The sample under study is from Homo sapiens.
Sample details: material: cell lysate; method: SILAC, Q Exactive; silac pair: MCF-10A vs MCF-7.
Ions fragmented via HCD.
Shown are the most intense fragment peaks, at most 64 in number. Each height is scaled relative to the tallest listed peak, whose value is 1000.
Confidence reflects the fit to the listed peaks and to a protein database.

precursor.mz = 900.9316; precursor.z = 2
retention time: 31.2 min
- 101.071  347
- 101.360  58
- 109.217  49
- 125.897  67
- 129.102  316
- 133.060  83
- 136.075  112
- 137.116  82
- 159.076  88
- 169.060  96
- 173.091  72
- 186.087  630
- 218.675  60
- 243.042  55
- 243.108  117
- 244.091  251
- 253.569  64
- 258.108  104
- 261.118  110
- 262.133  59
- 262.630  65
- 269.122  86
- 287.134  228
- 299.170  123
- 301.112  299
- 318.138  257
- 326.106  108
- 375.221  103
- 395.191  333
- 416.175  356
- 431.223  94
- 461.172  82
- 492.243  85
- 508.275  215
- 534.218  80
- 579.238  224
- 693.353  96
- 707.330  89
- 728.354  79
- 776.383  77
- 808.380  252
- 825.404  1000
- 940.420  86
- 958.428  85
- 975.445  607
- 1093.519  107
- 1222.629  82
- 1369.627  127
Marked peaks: 825.404 (y8+); 186.087 (int GQ); 975.445 (b9+); 416.175 (b4+); 101.071 (imm. Q); 395.191 (int PPAE); 301.112 (y3-NH3+); 318.138 (y3+); 808.380 (y8-NH3+); 244.091 (y2-NH3+); 287.134 (b3+); 579.238 (b5+); 508.275 (int PPAEI); 1369.627 (b13+); 299.170 (int IGQ); 243.108 (y2-H2O+); 136.075 (imm. Y); 261.118 (y2+); 1093.519 (y11+); 258.108 (int QE); 431.223 (y4+); 707.330 (b6+); 159.076 (b2+); 269.122 (b3-H2O+); 958.428 (b9-NH3+); 133.060 (y1+); 728.354 (y7+)
Proposed peptides:
1. TGQEYKPGNPPAEIGQN picked at isotope +1 | good
Modified residues: none
Monoisotopic mass: 1798.8486 Da
Intensity explained: 78%
Species: Homo sapiens
Measured neutral mass: 1799.849 Da (M+1 peak)
Order not fixed by the main ion series: T1-G2, P7-N9, P11-E13